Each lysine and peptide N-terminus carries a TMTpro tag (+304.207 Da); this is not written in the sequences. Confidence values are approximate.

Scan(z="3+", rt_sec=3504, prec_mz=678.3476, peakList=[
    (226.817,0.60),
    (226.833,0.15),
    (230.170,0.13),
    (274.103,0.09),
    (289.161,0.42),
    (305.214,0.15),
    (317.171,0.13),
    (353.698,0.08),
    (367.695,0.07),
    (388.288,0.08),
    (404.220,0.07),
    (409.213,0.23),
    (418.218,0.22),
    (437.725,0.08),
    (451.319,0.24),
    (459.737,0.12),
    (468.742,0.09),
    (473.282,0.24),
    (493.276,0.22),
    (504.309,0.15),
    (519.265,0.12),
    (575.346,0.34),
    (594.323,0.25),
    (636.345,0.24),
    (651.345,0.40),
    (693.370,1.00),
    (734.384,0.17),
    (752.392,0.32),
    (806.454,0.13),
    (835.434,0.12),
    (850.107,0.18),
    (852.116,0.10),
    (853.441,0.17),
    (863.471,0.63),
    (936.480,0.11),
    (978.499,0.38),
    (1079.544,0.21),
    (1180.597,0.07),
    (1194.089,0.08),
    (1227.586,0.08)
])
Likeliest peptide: GMTGTTTTDGLGYGQIR
Reliability: very strong
Close rivals: none close
Mods: only the fixed ones | Chemical formula: C79[13C]7H142N22[15N]2O30S | Calculated mass: 2032.0220 Da | Matched intensity: 57% | Cleavages seen: 12 of 16 | Protein match: Lipoprotein (Bd1400, Q6MN61) | Position in protein: 123-139 | Stretches of unproven order: G1-M2, G14-R17
Peak labels:
- int. TDG, 274.10
- tag ion, 305.21
- y4, 473.28
- b2, 493.28
- b3, 594.32
- y5, 636.35
- b4, 651.35
- y6, 693.37
- b5-H2O, 734.38
- b5, 752.39
- y7, 806.45
- b6-H2O, 835.43
- b6, 853.44
- y8, 863.47
- b7-H2O, 936.48
- y9, 978.50
- y10, 1079.54
- y11, 1180.60
- b10, 1227.59

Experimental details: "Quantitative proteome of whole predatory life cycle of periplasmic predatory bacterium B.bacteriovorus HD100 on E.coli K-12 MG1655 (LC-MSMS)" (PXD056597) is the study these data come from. The origin of the sample is Bdellovibrio bacteriovorus HD100. Experimental condition: strain: HD100 and K-12 MG1655; material: cell pellet; genotype: wild type; medium: Ca/HEPES buffer. Peptides were generated by digestion with trypsin. Instrument used: Orbitrap Fusion Lumos.